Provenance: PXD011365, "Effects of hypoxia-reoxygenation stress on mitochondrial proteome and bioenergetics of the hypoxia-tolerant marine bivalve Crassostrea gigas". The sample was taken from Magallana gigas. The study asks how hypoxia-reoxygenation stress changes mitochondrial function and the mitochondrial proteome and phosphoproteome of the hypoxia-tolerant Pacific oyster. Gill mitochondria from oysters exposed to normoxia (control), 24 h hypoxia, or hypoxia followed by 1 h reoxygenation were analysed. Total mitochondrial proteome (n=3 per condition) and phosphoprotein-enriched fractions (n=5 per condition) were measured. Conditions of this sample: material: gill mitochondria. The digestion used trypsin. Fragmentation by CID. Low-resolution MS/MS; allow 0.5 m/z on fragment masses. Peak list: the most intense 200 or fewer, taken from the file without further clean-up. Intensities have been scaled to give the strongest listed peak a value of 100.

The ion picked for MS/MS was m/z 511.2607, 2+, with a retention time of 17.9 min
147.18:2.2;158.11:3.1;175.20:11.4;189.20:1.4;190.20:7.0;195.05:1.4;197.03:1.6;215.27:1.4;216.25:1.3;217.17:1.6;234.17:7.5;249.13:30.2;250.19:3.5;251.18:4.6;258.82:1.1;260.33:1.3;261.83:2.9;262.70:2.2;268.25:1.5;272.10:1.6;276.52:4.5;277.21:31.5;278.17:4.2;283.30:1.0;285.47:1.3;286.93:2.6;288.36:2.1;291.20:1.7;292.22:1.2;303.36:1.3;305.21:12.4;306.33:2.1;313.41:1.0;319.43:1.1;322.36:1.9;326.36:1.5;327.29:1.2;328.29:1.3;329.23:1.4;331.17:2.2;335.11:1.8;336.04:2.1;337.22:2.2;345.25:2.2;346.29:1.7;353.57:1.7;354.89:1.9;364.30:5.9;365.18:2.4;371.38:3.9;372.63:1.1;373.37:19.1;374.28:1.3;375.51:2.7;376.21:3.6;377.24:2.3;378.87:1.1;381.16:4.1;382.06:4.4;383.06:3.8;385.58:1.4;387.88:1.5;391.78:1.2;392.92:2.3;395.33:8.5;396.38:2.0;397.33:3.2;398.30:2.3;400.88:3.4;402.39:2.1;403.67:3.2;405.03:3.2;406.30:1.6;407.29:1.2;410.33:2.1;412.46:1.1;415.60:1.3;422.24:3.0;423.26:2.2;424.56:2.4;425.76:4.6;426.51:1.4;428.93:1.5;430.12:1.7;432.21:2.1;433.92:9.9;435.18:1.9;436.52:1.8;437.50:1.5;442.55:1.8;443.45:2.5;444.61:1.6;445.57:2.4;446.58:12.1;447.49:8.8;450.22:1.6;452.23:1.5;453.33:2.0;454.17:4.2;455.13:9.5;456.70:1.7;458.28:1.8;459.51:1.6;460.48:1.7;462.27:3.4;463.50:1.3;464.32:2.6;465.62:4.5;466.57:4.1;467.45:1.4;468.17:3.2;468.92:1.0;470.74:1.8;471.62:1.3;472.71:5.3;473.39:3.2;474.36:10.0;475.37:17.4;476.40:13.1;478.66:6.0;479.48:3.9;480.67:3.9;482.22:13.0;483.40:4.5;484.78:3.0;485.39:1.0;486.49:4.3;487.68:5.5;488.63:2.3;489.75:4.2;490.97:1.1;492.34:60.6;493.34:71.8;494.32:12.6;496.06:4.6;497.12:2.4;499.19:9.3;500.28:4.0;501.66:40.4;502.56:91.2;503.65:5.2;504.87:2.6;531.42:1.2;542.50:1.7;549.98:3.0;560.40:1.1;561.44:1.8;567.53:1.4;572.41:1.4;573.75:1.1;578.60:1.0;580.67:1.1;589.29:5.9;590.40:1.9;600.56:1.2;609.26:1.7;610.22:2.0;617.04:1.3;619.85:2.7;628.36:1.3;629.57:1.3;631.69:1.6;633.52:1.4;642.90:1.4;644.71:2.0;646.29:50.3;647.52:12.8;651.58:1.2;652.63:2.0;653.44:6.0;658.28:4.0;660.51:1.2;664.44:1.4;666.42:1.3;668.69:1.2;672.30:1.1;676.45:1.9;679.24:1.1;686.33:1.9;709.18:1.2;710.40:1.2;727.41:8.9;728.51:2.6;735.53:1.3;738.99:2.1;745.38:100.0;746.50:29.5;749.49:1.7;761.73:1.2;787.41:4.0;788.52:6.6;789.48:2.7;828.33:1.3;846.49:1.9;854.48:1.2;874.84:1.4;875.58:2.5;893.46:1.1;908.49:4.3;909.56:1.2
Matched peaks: 147.18 y1, 234.17 y2, 589.29 y5, 646.29 y6, 745.38 y7, 373.37 y7²⁺, 908.49 y8, 455.13 y8²⁺, 277.21 b2, 376.21 b3, 788.52 b7, 875.58 b8, 727.41 y7-H2O, 249.13 a2, 502.56 precursor-H2O²⁺, 590.40 y5 13C, 728.51 y7-H2O 13C, 746.50 y7 13C, 789.48 b7 13C, 909.56 y8 13C
Leading candidate: LYVGSMHSK (very high)
PTMs: none | Elemental formula: C45H72N12O13S | Calculated monoisotopic mass: 1020.5063 Da | Error: +0.6 ppm | Explained intensity: 37% | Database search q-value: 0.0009 | Residues whose order the peaks leave open: S5-H7